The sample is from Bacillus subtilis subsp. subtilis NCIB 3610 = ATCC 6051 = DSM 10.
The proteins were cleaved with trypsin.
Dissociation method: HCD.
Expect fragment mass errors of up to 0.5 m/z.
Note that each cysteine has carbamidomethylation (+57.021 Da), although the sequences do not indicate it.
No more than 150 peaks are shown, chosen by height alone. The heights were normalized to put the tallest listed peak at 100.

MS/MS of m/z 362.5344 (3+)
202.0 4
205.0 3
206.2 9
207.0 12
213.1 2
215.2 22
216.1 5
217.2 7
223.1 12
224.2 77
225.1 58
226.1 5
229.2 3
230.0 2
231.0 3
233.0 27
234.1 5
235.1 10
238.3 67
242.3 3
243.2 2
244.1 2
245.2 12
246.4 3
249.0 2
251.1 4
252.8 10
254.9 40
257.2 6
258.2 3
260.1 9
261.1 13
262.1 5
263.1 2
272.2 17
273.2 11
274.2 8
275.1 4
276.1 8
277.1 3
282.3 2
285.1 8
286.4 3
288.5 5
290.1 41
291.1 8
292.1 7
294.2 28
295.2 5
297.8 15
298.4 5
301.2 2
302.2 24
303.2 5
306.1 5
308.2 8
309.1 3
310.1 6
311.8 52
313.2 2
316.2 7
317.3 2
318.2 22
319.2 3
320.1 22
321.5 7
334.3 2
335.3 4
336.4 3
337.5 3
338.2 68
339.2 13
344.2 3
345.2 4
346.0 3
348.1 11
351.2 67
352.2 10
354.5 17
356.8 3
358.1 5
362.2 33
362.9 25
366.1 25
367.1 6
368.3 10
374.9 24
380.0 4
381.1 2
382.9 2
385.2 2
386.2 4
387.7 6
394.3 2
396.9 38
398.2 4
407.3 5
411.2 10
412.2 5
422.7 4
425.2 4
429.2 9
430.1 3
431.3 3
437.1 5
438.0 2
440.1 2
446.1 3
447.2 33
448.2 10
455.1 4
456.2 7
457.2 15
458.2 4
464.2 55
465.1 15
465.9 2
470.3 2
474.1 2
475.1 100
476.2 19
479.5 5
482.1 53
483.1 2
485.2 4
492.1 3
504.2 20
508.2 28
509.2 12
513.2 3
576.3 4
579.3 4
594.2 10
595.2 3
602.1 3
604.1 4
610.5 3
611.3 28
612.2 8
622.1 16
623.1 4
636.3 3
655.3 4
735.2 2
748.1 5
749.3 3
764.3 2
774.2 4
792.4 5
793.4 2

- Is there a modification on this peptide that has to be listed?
  No modifications to list.

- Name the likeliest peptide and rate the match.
  HSLHFLGFK (0.99)

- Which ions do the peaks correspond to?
  475.1,b4 or y8++
338.2,b3
238.3,b4++
351.2,y3
464.2,y4
311.8,b5++
396.9,b7++
611.3,y5
294.2,y2
374.9,y6++
320.1,b3-H2O
465.1,y4 13C
457.2,b4-H2O
368.3,b6++
352.2,y3 13C
276.1,y2-H2O
612.2,y5 13C
792.4,b7
458.2,b4-H2O 13C
793.4,b7 13C
735.2,b6